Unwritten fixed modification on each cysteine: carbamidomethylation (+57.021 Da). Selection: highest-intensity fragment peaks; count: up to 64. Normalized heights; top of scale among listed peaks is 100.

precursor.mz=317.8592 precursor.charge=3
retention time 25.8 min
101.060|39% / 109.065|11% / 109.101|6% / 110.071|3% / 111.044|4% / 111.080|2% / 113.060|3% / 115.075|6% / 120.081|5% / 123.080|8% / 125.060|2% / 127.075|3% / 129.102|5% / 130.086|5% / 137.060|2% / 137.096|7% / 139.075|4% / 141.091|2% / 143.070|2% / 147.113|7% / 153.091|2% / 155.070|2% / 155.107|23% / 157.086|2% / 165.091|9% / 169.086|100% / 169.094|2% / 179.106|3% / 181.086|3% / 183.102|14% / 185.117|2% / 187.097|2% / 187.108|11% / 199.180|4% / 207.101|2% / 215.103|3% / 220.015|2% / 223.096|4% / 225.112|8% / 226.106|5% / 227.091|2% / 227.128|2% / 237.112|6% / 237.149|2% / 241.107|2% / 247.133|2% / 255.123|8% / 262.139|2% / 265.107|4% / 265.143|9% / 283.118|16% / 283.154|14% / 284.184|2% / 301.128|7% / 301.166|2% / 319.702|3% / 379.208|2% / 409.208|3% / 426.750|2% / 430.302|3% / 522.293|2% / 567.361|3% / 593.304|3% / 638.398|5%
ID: VDVAHGLIK
Probability: 90%
Mods: none
Calculated mass: 950.5549 Da
Precursor mass error: +0.9 ppm
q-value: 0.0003
Order taken from the database: G6-I8
Fragment assignments:
101.060|39% <unknown> / 109.065|11% <unknown> / 109.101|6% <unknown> / 110.071|3% <immonium H> / 111.044|4% <unknown> / 111.080|2% <unknown> / 113.060|3% <unknown> / 115.075|6% <unknown> / 120.081|5% <unknown> / 123.080|8% <unknown> / 125.060|2% <unknown> / 127.075|3% <unknown> / 129.102|5% <y1-18> / 130.086|5% <y1-17> / 137.060|2% <unknown> / 137.096|7% <unknown> / 139.075|4% <unknown> / 141.091|2% <unknown> / 143.070|2% <unknown> / 147.113|7% <y1> / 153.091|2% <unknown> / 155.070|2% <unknown> / 155.107|23% <unknown> / 157.086|2% <unknown> / 165.091|9% <unknown> / 169.086|100% <unknown> / 169.094|2% <unknown> / 179.106|3% <unknown> / 181.086|3% <unknown> / 183.102|14% <unknown> / 185.117|2% <unknown> / 187.097|2% <unknown> / 187.108|11% <a2> / 199.180|4% <unknown> / 207.101|2% <unknown> / 215.103|3% <b2> / 220.015|2% <unknown> / 223.096|4% <unknown> / 225.112|8% <unknown> / 226.106|5% <unknown> / 227.091|2% <unknown> / 227.128|2% <unknown> / 237.112|6% <unknown> / 237.149|2% <unknown> / 241.107|2% <unknown> / 247.133|2% <unknown> / 255.123|8% <unknown> / 262.139|2% <unknown> / 265.107|4% <unknown> / 265.143|9% <unknown> / 283.118|16% <unknown> / 283.154|14% <unknown> / 284.184|2% <y5^2> / 301.128|7% <unknown> / 301.166|2% <unknown> / 319.702|3% <y6^2> / 379.208|2% <unknown> / 409.208|3% <unknown> / 426.750|2% <y8^2> / 430.302|3% <y4> / 522.293|2% <unknown> / 567.361|3% <y5> / 593.304|3% <unknown> / 638.398|5% <y6>

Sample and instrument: Digestion was done with trypsin. Spectra from Orbitrap Exploris 480, fragmentation method HCD.